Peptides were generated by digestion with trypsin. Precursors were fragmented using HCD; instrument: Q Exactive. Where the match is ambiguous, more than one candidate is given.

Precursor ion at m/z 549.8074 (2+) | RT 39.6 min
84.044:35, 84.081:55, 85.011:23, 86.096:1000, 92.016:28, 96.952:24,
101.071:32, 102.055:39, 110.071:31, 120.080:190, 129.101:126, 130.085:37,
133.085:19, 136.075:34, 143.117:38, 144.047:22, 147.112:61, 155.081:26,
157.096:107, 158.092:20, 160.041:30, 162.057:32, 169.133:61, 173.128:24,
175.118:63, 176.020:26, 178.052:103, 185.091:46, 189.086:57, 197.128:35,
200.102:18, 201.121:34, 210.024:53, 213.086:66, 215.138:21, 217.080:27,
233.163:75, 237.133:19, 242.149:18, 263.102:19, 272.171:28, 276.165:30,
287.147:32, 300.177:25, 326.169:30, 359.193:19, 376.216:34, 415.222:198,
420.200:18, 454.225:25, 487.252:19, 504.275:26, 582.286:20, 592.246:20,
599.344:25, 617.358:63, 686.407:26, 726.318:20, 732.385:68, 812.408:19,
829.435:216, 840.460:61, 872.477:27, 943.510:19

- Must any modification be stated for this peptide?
  No.

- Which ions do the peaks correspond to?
  147.112: y(1) | 376.216: y(3) | 504.275: y(4) | 617.358: y(5) | 732.385: y(6) | 829.435: y(7) | 415.222: y(7)(2+) | 157.096: b(2) | 130.085: y(1)-NH3 | 359.193: y(3)-NH3 | 487.252: y(4)-NH3 | 599.344: y(5)-H2O | 300.177: y(5)-H2O(2+) | 812.408: y(7)-NH3 | 129.101: a(2) | 185.091: int. PD-CO | 213.086: int. PD | 242.149: int. LQ | 326.169: int. IPD | 454.225: int. PDLQ | 582.286: int. PDLQQ | 84.044: Q-NH3 immonium | 84.081: K-NH3 immonium | 86.096: L/I immonium | 101.071: Q immonium

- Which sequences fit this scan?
  VGIPDLQQTK [99%]

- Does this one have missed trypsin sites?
  Missed sites: 0.

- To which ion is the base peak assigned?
  For m/z 86.096, the assignment is L/I immonium: the immonium ion of leucine or isoleucine.

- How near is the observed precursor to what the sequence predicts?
  Calculated m/z: 549.8113; error: -7.1 ppm.

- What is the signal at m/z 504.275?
  m/z 504.275 corresponds to y(4), i.e. the last 4 residues (QQTK), charge 1+.